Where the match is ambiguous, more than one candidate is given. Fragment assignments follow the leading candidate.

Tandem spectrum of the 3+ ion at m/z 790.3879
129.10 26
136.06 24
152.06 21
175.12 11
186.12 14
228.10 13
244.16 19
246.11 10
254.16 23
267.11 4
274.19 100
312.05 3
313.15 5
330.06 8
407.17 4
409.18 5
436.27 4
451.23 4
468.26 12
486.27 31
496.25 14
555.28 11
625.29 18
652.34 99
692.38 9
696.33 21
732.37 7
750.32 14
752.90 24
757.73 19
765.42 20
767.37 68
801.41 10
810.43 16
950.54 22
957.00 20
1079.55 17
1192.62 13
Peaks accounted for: 175.12 is y1; 274.19 is y2; 486.27 is y4; 750.32 is y6; 732.37 is y20 3+; 246.11 is b3; 496.25 is b5; 625.29 is b6; 313.15 is b6 2+; 696.33 is b7; 767.37 is b8; 810.43 is b16 2+; 468.26 is y4-H2O; 652.34 is y6-H3PO4; 765.42 is y7-H3PO4; 950.54 is y9-H3PO4; 752.90 is y14-H3PO4 2+; 957.00 is y18-H3PO4 2+; 228.10 is b3-H2O; 801.41 is b16-H2O 2+; 757.73 is precursor-H3PO4 3+; 186.12 is int. GK; 267.11 is int. HE; 409.18 is int. HEAA; 451.23 is int. ALHE; 555.28 is int. PSQLE
Peptide: SSALHEAAPSQLEGKLPS[Phospho]PDVR
Chance of being right: 99%
Modified residues: phosphorylation on S18; Chemical formula: C98H162N29O37P; Theoretical neutral mass: 2368.1424 Da; Precursor mass error: -0.2 ppm; Intensity explained: 78%; Cleavages seen: 10 of 21; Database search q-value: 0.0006; Termini: one end was not made by the enzyme

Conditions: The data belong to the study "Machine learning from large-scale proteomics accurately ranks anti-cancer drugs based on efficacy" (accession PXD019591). organism=Homo sapiens. The proteins were cleaved with trypsin. The measurements were made on Q Exactive Plus.